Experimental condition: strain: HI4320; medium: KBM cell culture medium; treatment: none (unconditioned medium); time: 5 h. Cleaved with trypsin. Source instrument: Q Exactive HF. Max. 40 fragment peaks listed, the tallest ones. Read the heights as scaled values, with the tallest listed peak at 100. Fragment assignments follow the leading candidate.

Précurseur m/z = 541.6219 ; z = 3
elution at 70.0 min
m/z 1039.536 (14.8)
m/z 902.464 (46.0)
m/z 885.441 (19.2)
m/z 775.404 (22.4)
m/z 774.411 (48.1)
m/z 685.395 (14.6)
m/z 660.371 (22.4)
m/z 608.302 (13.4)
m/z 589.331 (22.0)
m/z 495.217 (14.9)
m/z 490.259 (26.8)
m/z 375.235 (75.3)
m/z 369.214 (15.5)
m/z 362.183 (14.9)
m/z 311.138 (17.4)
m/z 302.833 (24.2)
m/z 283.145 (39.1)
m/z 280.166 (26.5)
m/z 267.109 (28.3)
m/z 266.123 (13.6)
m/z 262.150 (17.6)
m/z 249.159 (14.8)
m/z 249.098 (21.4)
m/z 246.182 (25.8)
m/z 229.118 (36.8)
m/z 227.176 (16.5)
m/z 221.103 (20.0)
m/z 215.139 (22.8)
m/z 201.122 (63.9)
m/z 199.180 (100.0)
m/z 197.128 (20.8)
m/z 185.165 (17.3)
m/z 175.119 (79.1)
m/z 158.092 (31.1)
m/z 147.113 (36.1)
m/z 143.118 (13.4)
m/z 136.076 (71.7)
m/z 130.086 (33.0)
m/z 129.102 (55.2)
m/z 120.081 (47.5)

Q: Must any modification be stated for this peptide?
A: Nope.

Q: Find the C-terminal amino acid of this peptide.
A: Arginine, symbol R.

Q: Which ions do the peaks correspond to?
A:
m/z 199.180: a2
m/z 175.119: y1
m/z 375.235: y3
m/z 201.122: int LS
m/z 774.411: y7
m/z 902.464: y8
m/z 229.118: int LD
m/z 158.092: y1-NH3
m/z 267.109: int EH
m/z 490.259: y4
m/z 660.371: y6
m/z 589.331: y5
m/z 249.098: int EH-H2O
m/z 885.441: y8-NH3
m/z 262.150: y2
m/z 227.176: b2
m/z 495.217: int DLEH
m/z 1039.536: y9
m/z 266.123: int HQ

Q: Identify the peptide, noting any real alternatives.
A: LLDLEHQNAVDLSR
How sure: high

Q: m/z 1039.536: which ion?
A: At m/z 1039.536: y9, corresponding to the last 9 residues (HQNAVDLSR), charge 1+.

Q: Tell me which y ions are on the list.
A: y1, y2, y3, y4, y5, y6, y7, y8 and y9.

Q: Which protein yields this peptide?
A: ATP-dependent RNA helicase RhlE (rhlE, B4ESW0, Proteus mirabilis), residues 137 to 150.